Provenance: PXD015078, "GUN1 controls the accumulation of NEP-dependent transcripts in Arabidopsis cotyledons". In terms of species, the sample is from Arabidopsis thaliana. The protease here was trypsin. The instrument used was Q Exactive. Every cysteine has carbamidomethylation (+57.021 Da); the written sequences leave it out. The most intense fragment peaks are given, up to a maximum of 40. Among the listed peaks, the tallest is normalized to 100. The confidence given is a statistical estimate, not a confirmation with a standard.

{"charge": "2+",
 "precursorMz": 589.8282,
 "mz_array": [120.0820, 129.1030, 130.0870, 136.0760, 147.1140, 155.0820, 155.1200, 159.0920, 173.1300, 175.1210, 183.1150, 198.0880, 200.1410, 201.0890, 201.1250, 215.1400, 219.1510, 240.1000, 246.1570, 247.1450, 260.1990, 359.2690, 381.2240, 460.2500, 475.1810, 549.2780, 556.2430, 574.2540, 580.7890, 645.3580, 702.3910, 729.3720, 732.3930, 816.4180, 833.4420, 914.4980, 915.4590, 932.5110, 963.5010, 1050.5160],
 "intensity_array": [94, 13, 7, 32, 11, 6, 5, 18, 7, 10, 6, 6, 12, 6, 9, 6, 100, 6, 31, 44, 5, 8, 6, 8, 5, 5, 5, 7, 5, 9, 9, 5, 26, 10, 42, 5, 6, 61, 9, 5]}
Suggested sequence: FVVTSNGDVLK [99%]
Modified residues: none
Molecular formula: C53H87N13O17
Share of listed intensity explained: 68%
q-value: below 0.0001
Ion assignments:
120.0820 → imm. F
129.1030 → y(1)-H2O
130.0870 → y(1)-NH3
147.1140 → y(1)
173.1300 → VT-CO internal
183.1150 → VT-H2O internal
201.1250 → VT internal
219.1510 → a(2)
247.1450 → b(2)
260.1990 → y(2)
359.2690 → y(3)
645.3580 → y(6)
732.3930 → y(7)
816.4180 → y(8)-NH3
833.4420 → y(8)
914.4980 → y(9)-H2O
932.5110 → y(9)